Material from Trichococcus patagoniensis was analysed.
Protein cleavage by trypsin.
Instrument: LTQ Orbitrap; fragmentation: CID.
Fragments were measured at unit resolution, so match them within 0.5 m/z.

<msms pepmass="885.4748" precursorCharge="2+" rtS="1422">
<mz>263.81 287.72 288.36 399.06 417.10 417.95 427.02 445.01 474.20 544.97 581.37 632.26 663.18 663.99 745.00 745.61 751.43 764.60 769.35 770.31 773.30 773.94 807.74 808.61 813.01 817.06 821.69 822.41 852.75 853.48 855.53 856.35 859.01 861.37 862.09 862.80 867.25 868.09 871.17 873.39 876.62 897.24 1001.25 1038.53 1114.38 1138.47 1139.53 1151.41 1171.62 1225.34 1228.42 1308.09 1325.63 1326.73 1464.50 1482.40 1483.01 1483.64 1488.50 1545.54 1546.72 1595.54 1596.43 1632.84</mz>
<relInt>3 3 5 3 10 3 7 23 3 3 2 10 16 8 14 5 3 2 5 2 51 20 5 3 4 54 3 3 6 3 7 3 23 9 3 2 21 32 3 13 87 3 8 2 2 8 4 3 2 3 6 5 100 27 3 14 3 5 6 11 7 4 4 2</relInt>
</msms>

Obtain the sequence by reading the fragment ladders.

Precursor m/z 885.4748 at 2+ works out to 1768.935 Da neutral mass.

The y series goes from the C-terminus, and its starting value is water plus a proton (19.018):
y? 417.10: +398.08 = a gap, not read here
y? 474.20: +57.10 = G
y? 544.97: +70.77 = A
y? 632.26: +87.29 = S
y? 873.39: +241.13 = a gap, perhaps K/Q + L/I
y? 1114.38: +240.99 = a gap, perhaps K/Q + L/I
y? 1171.62: +57.24 = G
y? 1228.42: +56.80 = G
y? 1325.63: +97.21 = P
y? 1545.54: +219.91 = a gap, perhaps G + Y
y? 1632.84: +87.30 = S
Step from the final y ion to the whole peptide (MH+): 137.10 = H

b ladder as read from the N-terminus, with a proton (1.007) as the base:
b? 445.01: +444.00 = a gap, not read here
b? 769.35: +324.34 = a gap, not read here
b? 897.24: +127.89 = K/Q
b? 1138.47: +241.23 = a gap, perhaps K/Q + L/I
b? 1225.34: +86.87 = S
b? 1482.40: +257.06 = a gap, perhaps A + W, or C(+57.02) + P, or E + K/Q, or R + T
b? 1595.54: +113.14 = L/I
Step from the final b ion to the whole peptide (MH+ - H2O): 156.39 = R

Between the cleavages of b 769.35 and y 1114.38, by the precursor mass: 112.78 = L/I
Between the cleavages of b 1482.40 and y 417.10, by the precursor mass: 128.55 = E

So far the sequence reads HS[219.91]PGGL(K/Q)[241.23]SAGELR, with masses in place of the unread parts. Each L may be isoleucine.

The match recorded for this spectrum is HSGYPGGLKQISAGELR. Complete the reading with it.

219.91 = GY (calculated 220.085)
241.23 = QI (calculated 241.143)
The whole peptide comes to 1768.922 Da, against 1768.935 measured.

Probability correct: 99%
Fragment annotation:
1325.63,y13
876.62,p-18^2
817.06,y16^2
773.30,y15^2
1326.73,y13+i
445.01,b4
663.18,y13^2
745.00,y14^2 or y7
1482.40,b15
873.39,y8
1545.54,y15
632.26,y6
417.10,y3
1138.47,b11
427.02,b4-18
1546.72,y15+i
1228.42,y12
769.35,b8
1596.43,b16+i
1139.53,b11+i
1595.54,b16
897.24,b9
474.20,y4
1464.50,b15-18
399.06,y3-18
544.97,y5
1225.34,b12
417.95,y3+i
263.81,b3-18
1114.38,y10
1632.84,y16
770.31,b8+i
1171.62,y11